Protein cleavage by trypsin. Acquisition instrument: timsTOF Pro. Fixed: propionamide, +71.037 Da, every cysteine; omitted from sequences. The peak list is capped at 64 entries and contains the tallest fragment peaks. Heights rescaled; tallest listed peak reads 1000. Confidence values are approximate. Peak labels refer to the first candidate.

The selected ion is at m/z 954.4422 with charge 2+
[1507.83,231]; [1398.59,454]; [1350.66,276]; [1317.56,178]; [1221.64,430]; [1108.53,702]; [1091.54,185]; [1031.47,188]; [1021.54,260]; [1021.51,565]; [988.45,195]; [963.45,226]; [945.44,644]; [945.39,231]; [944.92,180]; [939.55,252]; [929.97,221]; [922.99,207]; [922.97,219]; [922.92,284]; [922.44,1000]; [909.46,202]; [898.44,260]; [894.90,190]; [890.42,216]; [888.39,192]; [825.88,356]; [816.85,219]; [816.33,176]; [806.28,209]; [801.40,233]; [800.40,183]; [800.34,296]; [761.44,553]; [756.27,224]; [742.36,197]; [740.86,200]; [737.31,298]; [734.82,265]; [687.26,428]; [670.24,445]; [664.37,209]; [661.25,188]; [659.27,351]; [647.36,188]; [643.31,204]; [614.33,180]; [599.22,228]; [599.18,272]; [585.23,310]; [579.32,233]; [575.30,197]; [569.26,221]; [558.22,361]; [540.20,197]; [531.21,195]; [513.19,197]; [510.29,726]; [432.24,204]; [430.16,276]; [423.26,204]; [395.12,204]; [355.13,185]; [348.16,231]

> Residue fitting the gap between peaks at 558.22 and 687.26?
The separation is 129.04, consistent with glutamate (E) at residue mass 129.04.

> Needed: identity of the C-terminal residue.
The residue is lysine (K).

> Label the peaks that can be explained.
y3 +YIK 423.26 | y4 +S 510.29 | y5 +H 647.36 | y8 +NM(+15.99)I 1021.51 | y9 +S 1108.53 | y10 +I 1221.64 | y11 +E 1350.66 | y14++ +GNE 825.88 | y15++ +E 890.42 | b6 558.22 | b7 +E 687.26 | b8 +I 800.34 | b13 1398.59 | y9-NH3 1091.54 | b6-H2O 540.20 | b7-NH3 670.24 | b15-NH3++ 816.33 | prec-CH4SO++ 922.44 | prec-H2O++ 945.44 | int(EGNE) 430.16

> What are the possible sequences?
* AGEGNEEISNM(+15.99)IHSYIK	high

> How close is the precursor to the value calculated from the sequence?
Calc. m/z 954.4438, error -1.7 ppm.

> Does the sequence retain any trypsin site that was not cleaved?
Zero missed sites.

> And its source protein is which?
Kinesin-like protein KIF21A (KIF21A, Q7Z4S6), residues 468 to 484.

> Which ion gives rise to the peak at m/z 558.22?
The peak at m/z 558.22 is assigned to b6, which represents the first 6 residues (AGEGNE), charge 1+.